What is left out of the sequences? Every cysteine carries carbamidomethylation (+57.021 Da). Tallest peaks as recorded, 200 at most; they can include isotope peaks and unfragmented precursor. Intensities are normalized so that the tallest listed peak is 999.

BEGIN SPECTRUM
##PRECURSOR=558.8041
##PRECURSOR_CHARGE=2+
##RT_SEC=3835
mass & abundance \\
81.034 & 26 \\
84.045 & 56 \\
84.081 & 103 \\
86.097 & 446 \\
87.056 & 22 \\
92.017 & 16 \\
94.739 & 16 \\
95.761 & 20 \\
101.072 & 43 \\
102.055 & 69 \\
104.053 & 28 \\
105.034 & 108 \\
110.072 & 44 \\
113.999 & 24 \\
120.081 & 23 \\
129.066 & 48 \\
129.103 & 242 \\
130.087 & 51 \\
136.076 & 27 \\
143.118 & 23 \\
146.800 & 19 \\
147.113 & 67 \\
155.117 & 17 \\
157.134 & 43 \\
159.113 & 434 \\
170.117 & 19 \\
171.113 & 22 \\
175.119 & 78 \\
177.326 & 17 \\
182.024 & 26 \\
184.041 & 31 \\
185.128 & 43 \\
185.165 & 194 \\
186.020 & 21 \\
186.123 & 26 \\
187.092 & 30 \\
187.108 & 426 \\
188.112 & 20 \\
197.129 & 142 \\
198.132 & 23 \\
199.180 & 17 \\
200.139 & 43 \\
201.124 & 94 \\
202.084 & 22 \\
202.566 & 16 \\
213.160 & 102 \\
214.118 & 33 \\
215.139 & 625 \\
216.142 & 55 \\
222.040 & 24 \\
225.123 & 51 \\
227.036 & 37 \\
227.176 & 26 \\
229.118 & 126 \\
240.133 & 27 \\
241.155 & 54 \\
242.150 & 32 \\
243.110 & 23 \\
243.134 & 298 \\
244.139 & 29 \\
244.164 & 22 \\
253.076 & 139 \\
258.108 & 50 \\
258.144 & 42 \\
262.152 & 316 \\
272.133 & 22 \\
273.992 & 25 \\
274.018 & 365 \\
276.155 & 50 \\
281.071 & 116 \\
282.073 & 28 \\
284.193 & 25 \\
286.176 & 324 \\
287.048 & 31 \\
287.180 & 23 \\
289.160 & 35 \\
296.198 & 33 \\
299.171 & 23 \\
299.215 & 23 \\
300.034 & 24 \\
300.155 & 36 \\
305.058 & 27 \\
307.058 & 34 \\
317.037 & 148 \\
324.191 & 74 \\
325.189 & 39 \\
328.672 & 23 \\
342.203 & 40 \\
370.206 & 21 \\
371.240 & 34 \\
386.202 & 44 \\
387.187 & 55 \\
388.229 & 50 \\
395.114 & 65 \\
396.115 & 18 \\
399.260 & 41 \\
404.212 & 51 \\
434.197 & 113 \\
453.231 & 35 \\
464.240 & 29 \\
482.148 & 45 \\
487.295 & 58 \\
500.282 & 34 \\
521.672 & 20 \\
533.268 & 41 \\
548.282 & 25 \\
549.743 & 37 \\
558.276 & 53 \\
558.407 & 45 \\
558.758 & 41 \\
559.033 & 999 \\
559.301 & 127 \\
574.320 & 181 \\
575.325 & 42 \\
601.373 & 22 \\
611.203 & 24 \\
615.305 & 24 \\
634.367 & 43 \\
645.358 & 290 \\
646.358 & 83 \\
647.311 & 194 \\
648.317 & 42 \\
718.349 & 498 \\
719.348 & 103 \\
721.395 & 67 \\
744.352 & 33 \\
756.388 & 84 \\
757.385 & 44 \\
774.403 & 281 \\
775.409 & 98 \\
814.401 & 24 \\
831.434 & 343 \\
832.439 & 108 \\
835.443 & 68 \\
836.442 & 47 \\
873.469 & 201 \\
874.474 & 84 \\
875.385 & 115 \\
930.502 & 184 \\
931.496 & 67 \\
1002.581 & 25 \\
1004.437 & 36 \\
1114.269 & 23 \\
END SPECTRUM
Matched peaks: y1 (175.12), y2 (262.15), y4 (434.20), y5 (533.27), y6 (647.31), y7 (718.35), y8 (831.43), y9 (930.50), b2 (187.11), b3 (286.18), b4 (399.26), y2-H2O (244.14), y8-NH3 (814.40), a2 (159.11), int IAN (299.17), imm(L/I) (86.10), imm(N) (87.06), b2 iso1 (188.11), b3 iso1 (287.18), y6 iso1 (648.32), y7 iso1 (719.35), y8 iso1 (832.44)
Best hit: SVVIANVGDSR
Assignment confidence: 99%
Modifications: none; Calculated mass: 1115.5935 Da; Error: +0.1 ppm; Matched intensity: 30%; Bond coverage: 8 of 10
Probable co-eluting peptide: EIVEAGLQEK, charge 2, m/z 558.30; its peaks: y1 (147.11), b2 (243.13), y2 (276.16), b3 (342.20), y3 (404.21), y5 (574.32), y6 (645.36), y7 (774.40), y8 (873.47)

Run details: The material is from Staphylococcus aureus. Recorded for this sample: material: cytoplasmic proteins; method: label-free nanoLC-MS/MS. Protein cleavage by trypsin.